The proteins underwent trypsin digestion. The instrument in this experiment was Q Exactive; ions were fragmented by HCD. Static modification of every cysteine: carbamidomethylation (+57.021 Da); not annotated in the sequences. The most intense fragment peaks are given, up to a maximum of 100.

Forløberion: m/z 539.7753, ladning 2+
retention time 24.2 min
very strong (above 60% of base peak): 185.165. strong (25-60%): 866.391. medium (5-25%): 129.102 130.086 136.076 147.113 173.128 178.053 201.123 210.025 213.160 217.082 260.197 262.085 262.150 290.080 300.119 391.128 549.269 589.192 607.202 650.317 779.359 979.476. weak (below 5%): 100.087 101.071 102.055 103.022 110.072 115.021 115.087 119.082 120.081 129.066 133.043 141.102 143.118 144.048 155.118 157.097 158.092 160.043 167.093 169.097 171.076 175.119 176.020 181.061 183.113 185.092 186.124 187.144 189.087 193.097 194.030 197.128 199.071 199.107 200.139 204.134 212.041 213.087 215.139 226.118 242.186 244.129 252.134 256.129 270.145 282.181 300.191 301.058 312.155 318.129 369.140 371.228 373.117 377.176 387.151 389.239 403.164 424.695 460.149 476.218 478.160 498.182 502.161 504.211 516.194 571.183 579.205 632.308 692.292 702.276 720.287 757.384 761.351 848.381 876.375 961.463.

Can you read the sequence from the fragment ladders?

The precursor has m/z 539.7753 and charge 2+, which gives a neutral mass of 1077.536 Da.

Start at 19.018 (water plus a proton) and follow the y series from the C-terminus:
y1 147.113: +128.095 = K
y2 260.197: +113.084 = L/I
y3 389.239: +129.042 = E
y4 549.269: +160.030 = C(+57.02)
y5 650.317: +101.048 = T
y6 779.359: +129.042 = E
y7 866.391: +87.032 = S
y8 979.476: +113.085 = L/I
Whole peptide (MH+) minus the last y ion: 99.07 = V

From the N-terminus, the b series, with one proton (1.007) as its origin:
b2 213.160: +212.153 = possibly L/I + V (order not shown)
b3 300.191: +87.031 = S

The matched peptide reads VLSETCEIK and has a calculated mass of 1077.538 Da. Caveat: nothing in these steps tells L from I.

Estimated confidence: 0.99
Identified fragments:
ion	m/z
imm E	102.055
y1-H2O	129.102
y1-NH3	130.086
imm C(cam)	133.043
y1	147.113
int LS-CO	173.128
int LS-H2O	183.113
a2	185.165
int SE-CO	189.087
int SE-H2O	199.071
int LS	201.123
b2	213.160
int SE	217.082
y2-H2O	242.186
y2	260.197
int TC	262.085
b3-H2O	282.181
int CE	290.080
int SET-H2O	300.119
b3	300.191
int SET	318.129
y3-H2O	371.228
int ETC-H2O	373.117
y3	389.239
int ETC	391.128
int CEI	403.164
y7-H2O 2+	424.695
int SETC	478.160
int TCEI	504.211
y4	549.269
y5-H2O	632.308
y5	650.317
y6-H2O	761.351
y6	779.359
y7-H2O	848.381
y7	866.391
y8-H2O	961.463
y8	979.476